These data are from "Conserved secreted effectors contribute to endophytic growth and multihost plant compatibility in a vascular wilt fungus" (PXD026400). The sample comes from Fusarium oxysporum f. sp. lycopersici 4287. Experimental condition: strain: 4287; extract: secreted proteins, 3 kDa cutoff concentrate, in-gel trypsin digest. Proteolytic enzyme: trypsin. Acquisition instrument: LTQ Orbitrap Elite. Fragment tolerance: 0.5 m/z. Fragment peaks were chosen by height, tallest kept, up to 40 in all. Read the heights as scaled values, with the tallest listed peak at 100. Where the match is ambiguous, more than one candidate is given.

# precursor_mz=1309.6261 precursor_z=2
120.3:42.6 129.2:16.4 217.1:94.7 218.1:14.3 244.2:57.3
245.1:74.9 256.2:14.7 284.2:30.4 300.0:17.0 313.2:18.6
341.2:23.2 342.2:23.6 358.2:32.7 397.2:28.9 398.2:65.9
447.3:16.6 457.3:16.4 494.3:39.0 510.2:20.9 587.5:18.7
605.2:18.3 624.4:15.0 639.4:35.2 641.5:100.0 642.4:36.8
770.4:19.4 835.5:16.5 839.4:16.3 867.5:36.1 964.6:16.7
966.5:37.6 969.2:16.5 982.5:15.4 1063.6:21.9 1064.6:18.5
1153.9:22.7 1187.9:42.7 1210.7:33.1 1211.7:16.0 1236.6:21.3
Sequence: FPPPSDLEVEVPYADGTYPWNPK (probable, 90%)
PTMs: none
Formula: C124H172N26O37
Theoretical neutral mass: 2617.2377 Da
Precursor error: -0.0 ppm
Bonds covered: 6 of 22
From protein: Uncharacterized protein (FOXG_07675, A0A0J9V1F0)
Precursor neutral mass: 2617.238 Da
Fragment assignments:
  244.2 y_2
  358.2 y_3
  1187.9 y_21++
  245.1 b_2
  342.2 b_3
  982.5 b_9
  1210.7 b_11
  129.2 y_1-H2O
  341.2 y_3-NH3
  624.4 y_5-NH3
  964.6 b_9-H2O
  217.1 a_2
  641.5 y_5 or b_6
  1211.7 b_11 M+1